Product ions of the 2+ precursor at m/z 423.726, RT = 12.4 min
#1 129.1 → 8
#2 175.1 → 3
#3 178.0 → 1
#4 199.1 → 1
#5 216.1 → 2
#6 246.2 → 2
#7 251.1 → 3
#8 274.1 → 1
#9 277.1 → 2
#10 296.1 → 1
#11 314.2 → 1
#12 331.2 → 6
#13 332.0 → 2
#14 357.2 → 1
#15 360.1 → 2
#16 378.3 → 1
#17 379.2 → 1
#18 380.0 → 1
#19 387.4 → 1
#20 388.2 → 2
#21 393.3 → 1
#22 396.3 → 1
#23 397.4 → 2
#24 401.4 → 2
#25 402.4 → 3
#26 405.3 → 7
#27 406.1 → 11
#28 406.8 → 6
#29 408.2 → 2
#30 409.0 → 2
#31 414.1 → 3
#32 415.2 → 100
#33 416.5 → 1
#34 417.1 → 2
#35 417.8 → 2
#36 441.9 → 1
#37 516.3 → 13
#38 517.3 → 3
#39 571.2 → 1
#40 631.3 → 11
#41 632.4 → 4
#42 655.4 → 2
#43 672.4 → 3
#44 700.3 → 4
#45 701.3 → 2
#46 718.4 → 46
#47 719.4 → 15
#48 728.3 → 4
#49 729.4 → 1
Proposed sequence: KSDQNVR, firm, 99%
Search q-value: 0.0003
Protein match: Large ribosomal subunit protein uL1 (rplA, P0A7L2)
Species: Escherichia coli
Stretches of unproven order: N5-V6
Matched peaks:
175.1  y1
388.2  y3
516.3  y4
631.3  y5
718.4  y6
331.2  b3
672.4  b6
700.3  y6-H2O
415.2  prec-H2O 2+
517.3  y4 13C
632.4  y5 13C
719.4  y6 13C

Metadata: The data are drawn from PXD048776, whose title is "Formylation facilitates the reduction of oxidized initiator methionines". Origin (species): Escherichia coli. The sample: method: C18 nanoLC, Orbitrap Fusion Lumos, positive mode, DDA CID. The protease used was trypsin. Which fragmentation method? CID. Fragment m/z values are accurate only to about 0.5.